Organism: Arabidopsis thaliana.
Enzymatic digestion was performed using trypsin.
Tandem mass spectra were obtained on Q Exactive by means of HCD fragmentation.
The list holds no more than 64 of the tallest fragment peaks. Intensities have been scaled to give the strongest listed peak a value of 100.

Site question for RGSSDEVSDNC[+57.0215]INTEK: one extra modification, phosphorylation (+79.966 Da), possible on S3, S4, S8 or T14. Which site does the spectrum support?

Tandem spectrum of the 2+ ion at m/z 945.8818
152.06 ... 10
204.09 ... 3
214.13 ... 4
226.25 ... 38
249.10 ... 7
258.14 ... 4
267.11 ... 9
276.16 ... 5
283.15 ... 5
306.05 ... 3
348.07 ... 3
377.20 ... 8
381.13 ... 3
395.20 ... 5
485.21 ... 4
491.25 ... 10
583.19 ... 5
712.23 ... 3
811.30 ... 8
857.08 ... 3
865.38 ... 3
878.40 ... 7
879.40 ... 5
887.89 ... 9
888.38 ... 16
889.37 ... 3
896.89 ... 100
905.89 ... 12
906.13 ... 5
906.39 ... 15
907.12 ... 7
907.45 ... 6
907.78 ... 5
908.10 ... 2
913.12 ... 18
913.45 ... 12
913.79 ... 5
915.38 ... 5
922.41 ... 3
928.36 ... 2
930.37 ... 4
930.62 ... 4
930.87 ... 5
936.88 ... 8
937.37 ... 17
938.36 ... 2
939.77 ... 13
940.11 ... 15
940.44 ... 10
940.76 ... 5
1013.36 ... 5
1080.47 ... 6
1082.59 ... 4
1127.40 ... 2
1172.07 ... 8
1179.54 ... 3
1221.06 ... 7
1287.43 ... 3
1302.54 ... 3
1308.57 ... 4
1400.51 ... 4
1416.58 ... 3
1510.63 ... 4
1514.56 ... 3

S3 is the modified position, so the peptide reads RGS[+79.9663]SDEVSDNC[+57.0215]INTEK. The fragment evidence, b3 at 381.13 and y13 at 1510.63, agrees with S3 but not with S4. The ions b5 at 583.19, b7 at 811.30 and y9 at 1080.47 fit S3 and not S8. There is a fit between y3 at 377.20, y4 at 491.25 and b7 at 811.30 and S3, and none between y3 at 377.20, y4 at 491.25 and b7 at 811.30 and T14.

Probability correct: 0.99
Assigned peaks:
* 214.13 = b2
* 258.14 = y2-H2O
* 276.16 = y2
* 283.15 = b3-H3PO4
* 377.20 = y3
* 381.13 = b3
* 485.21 = b5-H3PO4
* 491.25 = y4
* 583.19 = b5
* 712.23 = b6
* 811.30 = b7
* 878.40 = y7
* 896.89 = precursor-H3PO4²⁺
* 915.38 = b9-H3PO4
* 936.88 = precursor-H2O²⁺
* 937.37 = precursor-NH3²⁺
* 1013.36 = b9
* 1080.47 = y9
* 1127.40 = b10
* 1179.54 = y10
* 1287.43 = b11
* 1302.54 = b12-H3PO4
* 1308.57 = y11
* 1400.51 = b12
* 1416.58 = b13-H3PO4
* 1510.63 = y13
* 1514.56 = b13